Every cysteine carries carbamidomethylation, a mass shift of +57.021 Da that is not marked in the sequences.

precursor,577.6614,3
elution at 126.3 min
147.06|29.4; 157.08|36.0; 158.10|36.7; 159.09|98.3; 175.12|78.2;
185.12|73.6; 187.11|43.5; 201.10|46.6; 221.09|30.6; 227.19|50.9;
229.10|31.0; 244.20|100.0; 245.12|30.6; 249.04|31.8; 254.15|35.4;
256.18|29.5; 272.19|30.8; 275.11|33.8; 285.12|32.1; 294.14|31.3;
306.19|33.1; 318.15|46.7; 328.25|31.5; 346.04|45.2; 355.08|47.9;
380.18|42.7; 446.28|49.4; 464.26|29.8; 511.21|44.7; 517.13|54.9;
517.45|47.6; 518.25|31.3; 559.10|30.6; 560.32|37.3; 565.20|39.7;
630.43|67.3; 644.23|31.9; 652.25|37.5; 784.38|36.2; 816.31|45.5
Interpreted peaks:
175.12: y1
446.28: y4
517.13: y5
630.43: y6
816.31: y7
285.12: b2
511.21: b4
256.18: b4²⁺
157.08: y1-H2O
464.26: y8-NH3²⁺ or y8-H2O²⁺
159.09: imm. W
Peptide call: RKPEYLQWLASLAR
Match confidence: 99%
PTMs: none
Monoisotopic mass: 1729.9628 Da
Precursor mass error: -0.2 ppm
Matched intensity: 32%
Cleavages seen: 7 of 13
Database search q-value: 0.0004
Protein's organism: Escherichia coli
Measured neutral mass: 1729.962 Da
Order not shown by the fragments: R1-K2, P3-E4, Y5-Q7, S11-A13

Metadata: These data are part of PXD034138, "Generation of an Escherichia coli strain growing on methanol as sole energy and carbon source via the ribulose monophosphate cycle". Organism of origin: Escherichia coli. Sample conditions: material: cells. Cleavage enzyme: trypsin. Note that the instrument was Orbitrap Fusion Lumos. Expect fragment mass errors of up to 0.5 m/z.